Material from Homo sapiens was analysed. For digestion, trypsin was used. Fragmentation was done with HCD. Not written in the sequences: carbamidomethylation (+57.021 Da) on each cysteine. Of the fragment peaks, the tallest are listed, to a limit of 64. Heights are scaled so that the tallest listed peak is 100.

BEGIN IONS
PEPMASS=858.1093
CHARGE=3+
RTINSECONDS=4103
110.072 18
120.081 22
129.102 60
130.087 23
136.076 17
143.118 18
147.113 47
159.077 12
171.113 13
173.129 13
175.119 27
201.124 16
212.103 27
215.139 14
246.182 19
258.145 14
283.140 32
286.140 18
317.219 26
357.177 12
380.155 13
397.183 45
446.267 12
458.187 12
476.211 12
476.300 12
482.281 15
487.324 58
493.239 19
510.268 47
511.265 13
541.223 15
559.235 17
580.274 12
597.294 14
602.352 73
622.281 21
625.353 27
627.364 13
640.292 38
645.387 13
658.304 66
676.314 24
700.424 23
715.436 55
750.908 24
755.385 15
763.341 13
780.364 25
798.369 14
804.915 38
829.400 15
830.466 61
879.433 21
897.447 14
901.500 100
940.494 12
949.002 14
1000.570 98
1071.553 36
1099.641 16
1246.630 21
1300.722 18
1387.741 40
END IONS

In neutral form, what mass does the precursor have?
M = (m/z − 1.00728) × 3 = 2571.306 Da.

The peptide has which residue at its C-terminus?
The residue is lysine (K).

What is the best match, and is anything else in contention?
1) GTSTETVPNANISGGSVVADLN(deam)GLAVK, probability 0.99

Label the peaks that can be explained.
129.102,y1-H2O
130.087,y1-NH3
143.118,internal-VA-CO
147.113,y1
159.077,b2
171.113,internal-VA
173.129,internal-TV-CO
201.124,internal-TV
212.103,internal-PN
246.182,y2
258.145,internal-ISG
283.140,internal-PNA
286.140,internal-VAD
317.219,y3
357.177,internal-N(deam)GLA
397.183,internal-PNAN
458.187,b5-H2O
487.324,y5
510.268,internal-PNANI
559.235,b6-H2O
602.352,y6
658.304,b7-H2O
676.314,b7
715.436,y7
830.466,y8
901.500,y9
940.494,y20-NH3^2+
949.002,y20^2+
1000.570,y10
1099.641,y11
1300.722,y14
1387.741,y15

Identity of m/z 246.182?
Peak m/z 246.182 -> y2: the last 2 residues (VK), charge 1+.